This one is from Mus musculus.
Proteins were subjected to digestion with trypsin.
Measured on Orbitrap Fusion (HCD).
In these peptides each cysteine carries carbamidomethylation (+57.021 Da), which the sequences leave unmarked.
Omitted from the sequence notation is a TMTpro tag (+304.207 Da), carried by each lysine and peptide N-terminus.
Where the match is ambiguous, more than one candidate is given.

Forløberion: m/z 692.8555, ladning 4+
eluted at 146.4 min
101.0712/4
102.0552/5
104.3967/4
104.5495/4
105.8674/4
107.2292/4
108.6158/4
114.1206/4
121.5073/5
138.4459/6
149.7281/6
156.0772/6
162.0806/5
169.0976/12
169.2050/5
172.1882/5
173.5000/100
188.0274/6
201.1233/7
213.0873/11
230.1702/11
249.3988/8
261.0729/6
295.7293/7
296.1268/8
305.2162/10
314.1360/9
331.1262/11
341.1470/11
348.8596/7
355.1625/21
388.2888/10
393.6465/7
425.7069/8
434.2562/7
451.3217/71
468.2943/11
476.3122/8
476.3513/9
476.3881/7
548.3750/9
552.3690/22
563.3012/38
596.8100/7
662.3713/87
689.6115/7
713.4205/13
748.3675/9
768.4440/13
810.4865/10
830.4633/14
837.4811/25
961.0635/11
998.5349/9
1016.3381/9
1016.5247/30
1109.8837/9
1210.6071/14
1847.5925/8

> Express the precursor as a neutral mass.
2767.393 Da, found by subtracting 1.00728 from the m/z and multiplying the difference by 4.

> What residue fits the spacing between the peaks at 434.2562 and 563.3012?
The spacing of 129.0450 matches glutamate (E), whose residue mass is 129.0426.

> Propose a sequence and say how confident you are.
1. EEVPAADLSDQVPDTESETK 0.99

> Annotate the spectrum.
451.3217,y1+
552.3690,y2+
768.4440,y4+
998.5349,y6+
1210.6071,y8+
434.2562,b1+
563.3012,b2+
662.3713,b3+
830.4633,b5+
1016.5247,b7+
596.8100,y8-H2O++
296.1268,int. PDT-H2O
314.1360,int. PDT
331.1262,int. SDQ
355.1625,int. PAAD
101.0712,Imm-Q
102.0552,Imm-E
305.2162,cleaved tag

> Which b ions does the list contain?
b1, b2, b3, b5 and b7.

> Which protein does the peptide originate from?
Complement C3 (C3, Q2UVX4, Bos taurus), residues 959 to 978.

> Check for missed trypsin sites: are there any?
Missed cleavages: none.